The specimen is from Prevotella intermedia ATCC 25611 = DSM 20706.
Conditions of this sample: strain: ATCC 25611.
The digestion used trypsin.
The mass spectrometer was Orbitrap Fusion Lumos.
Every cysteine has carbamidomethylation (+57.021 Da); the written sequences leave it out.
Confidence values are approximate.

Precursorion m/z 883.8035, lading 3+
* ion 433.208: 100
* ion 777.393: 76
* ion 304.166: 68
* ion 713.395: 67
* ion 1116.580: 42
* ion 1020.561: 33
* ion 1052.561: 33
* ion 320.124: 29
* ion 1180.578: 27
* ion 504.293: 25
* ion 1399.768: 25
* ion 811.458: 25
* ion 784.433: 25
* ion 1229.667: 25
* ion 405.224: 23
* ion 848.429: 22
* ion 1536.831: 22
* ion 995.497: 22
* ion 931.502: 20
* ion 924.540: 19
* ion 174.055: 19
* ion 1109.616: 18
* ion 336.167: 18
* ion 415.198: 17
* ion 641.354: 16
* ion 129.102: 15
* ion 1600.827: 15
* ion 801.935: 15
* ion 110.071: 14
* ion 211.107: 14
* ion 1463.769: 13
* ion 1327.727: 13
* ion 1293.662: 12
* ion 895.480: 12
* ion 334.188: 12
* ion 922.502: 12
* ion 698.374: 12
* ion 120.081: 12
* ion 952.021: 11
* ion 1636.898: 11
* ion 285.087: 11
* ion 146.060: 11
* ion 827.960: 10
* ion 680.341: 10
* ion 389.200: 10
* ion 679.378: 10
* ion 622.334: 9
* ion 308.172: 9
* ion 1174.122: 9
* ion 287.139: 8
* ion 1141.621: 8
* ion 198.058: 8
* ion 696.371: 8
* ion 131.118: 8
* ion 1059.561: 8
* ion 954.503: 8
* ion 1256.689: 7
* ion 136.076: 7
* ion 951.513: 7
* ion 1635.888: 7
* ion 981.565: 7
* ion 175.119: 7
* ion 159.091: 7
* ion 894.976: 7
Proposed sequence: IW[Trp->Kynurenin]EIPVHAVHGLLGQFAPSLGM[Oxidation]TR
Estimated confidence: 0.85
Chemical formula: C121H189N33O32S
Calculated monoisotopic mass: 2648.3897 Da
Intensity explained: 75%
Cleavages seen: 14 of 23
Fragment assignments: immonium H = 110.071, immonium F = 120.081, immonium W = 159.091, y1 = 175.119, b2 = 304.166, int VHA = 308.172, int W[Trp->Kynurenin]E = 320.124, int PVH = 334.188, y7²⁺ = 389.200, int PVHA = 405.224, b3-H2O = 415.198, b3 = 433.208, int PVHAV = 504.293, b11²⁺ = 622.334, int PVHAVH = 641.354, y6 = 680.341, y7-CH4SO = 713.395, y7 = 777.393, y8-CH4SO = 784.433, b15²⁺ = 827.960, y8 = 848.429, y18-CH4SO²⁺ = 922.502, y9-CH4SO = 931.502, y18²⁺ = 954.503, y9 = 995.497, y20-CH4SO²⁺ = 1020.561, y20²⁺ = 1052.561, y10-CH4SO = 1059.561, y11-CH4SO = 1116.580, y11 = 1180.578, y12-CH4SO = 1229.667, y12 = 1293.662, y14-CH4SO = 1399.768, y14 = 1463.769, y15-CH4SO = 1536.831, y15 = 1600.827, y16-CH4SO = 1635.888, b15-H2O = 1636.898